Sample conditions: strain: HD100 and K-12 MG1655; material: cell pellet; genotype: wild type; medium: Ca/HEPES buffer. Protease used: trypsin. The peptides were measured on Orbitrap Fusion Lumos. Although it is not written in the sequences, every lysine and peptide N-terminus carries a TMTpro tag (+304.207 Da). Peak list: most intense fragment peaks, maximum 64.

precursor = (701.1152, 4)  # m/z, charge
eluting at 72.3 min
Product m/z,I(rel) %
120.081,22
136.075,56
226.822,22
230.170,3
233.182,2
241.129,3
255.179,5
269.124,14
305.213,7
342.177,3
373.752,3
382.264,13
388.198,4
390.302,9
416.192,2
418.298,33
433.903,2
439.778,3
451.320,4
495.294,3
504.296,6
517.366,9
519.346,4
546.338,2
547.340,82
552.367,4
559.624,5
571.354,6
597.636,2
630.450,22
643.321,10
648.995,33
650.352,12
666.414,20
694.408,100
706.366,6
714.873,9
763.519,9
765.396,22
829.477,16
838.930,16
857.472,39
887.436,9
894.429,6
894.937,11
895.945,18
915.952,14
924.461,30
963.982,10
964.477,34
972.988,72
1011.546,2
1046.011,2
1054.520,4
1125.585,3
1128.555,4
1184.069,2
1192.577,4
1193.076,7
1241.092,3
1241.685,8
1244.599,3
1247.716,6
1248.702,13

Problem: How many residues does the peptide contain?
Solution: Length: 17 residues.

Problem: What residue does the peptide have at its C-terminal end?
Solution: Arginine, written R.

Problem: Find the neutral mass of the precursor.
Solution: 2800.432 Da, found by subtracting 1.00728 from the m/z and multiplying the difference by 4.

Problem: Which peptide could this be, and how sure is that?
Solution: {"IEFYPGNFTEYEEDRKR": "almost certain"}

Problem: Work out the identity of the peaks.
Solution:
- 694.408: b3
- 547.340: b2
- 972.988: y13++
- 136.075: imm(Y)
- 857.472: b4
- 964.477: y13-NH3++
- 648.995: y13+++
- 418.298: b1
- 924.461: y12++
- 765.396: y9++
- 120.081: imm(F)
- 666.414: a3
- 895.945: y11++
- 829.477: a4
- 838.930: y10++
- 269.124: PGN internal
- 915.952: y12-NH3++
- 382.264: y3++
- 650.352: y7++
- 963.982: y13-H2O++
- 714.873: y8++
- 887.436: y11-NH3++
- 390.302: a1
- 763.519: y3
- 1193.076: y16++ M+1
- 305.213: whole tag
- 504.296: y5++
- 706.366: y8-NH3++
- 255.179: y3+++
- 559.624: y10+++
- 1054.520: y14++
- 1192.577: y16++
- 519.346: a2
- 439.778: y4++
- 495.294: y5-H2O++
- 373.752: y3-NH3++
- 1125.585: b7
- 433.903: y7+++
- 1011.546: b6
- 1184.069: y16-NH3++
- 597.636: y11+++
- 416.192: PGNF internal
- 1046.011: y14-NH3++

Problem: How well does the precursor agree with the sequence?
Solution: The error is 0.0 ppm relative to the theoretical m/z of 701.1152.

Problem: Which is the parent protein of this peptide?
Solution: Energy-dependent translational throttle protein EttA (ettA, Q6MNC7), residues 524 to 540.

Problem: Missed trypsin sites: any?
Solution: 2 in total, after R15 and K16.